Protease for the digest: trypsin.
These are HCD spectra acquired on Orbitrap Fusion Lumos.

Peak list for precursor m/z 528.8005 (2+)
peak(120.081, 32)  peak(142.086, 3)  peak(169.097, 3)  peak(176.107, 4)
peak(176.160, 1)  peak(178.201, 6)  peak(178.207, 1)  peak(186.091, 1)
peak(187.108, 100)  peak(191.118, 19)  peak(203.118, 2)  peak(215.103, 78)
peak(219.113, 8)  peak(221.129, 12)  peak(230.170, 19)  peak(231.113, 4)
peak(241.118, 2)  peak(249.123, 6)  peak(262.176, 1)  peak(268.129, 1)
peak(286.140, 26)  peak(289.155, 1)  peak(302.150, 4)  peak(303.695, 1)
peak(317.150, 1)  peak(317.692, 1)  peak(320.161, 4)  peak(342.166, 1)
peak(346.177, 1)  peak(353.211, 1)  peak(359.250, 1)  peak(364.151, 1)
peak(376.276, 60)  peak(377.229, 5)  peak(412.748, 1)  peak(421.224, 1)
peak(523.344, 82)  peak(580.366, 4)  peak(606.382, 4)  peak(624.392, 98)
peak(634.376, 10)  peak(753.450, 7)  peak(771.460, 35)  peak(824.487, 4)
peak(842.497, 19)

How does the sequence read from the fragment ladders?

Given a precursor m/z of 528.8005 and a charge of 2+, the neutral mass equals 1055.586 Da.

y series (read from the C-terminus; start 19.018, water plus a proton):
y1 376.276: +357.258 = K(+229.16)
y2 523.344: +147.068 = F
y3 624.392: +101.048 = T
y4 771.460: +147.068 = F
y5 842.497: +71.037 = A
From the last y ion to the intact peptide (MH+): 214.10 = tentatively D + V, order unknown

b series from the N-terminal end, starting value H+ (1.007):
b2 215.103: +214.096 = tentatively D + V, order unknown
b3 286.140: +71.037 = A

These steps get as far as (214.096 Da)AFTFK[TMT6plex], leaving the gaps open.

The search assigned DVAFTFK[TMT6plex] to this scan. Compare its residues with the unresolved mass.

214.096 = DV (calculated 214.095)
The whole peptide comes to 1055.585 Da, against 1055.586 measured.

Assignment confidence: 0.99
Assigned peaks: {"immonium F": 120.081, "a2": 187.108, "int(AF-CO)": 191.118, "b2": 215.103, "int(AF)": 219.113, "int(FT-CO)": 221.129, "intact tag": 230.170, "int(FT-H2O)": 231.113, "int(FT)": 249.123, "b3-H2O": 268.129, "b3": 286.140, "int(AFT-H2O)": 302.150, "int(AFT)": 320.161, "y1-NH3": 359.250, "y1": 376.276, "y4-H2O++": 377.229, "y5-H2O++": 412.748, "y2": 523.344, "y3-H2O": 606.382, "y3": 624.392, "y4-H2O": 753.450, "y4": 771.460, "y5-H2O": 824.487, "y5": 842.497}